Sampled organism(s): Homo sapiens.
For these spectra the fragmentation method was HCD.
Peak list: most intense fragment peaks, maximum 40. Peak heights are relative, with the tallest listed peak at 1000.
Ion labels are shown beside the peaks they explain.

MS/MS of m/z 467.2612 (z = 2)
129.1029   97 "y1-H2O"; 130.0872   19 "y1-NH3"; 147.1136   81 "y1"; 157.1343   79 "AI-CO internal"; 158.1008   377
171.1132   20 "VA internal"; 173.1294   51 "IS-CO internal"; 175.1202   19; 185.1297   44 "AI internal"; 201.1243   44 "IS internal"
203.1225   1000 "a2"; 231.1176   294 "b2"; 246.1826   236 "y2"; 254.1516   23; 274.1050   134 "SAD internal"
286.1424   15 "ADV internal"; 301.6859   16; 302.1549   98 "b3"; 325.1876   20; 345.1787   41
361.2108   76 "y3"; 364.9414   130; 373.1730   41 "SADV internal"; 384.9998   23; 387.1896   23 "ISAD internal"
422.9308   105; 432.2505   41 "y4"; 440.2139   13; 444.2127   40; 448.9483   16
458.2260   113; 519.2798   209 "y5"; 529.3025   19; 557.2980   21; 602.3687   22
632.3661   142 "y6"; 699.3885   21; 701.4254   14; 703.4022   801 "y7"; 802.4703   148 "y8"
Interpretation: MVAISADVK
P(correct): 99%
Modified residues: none
Monoisotopic mass: 932.5001 Da
Mass error: +8.3 ppm
Source protein: Calmodulin-lysine N-methyltransferase (CAMKMT, Q7Z624)
Protein positions: 164-172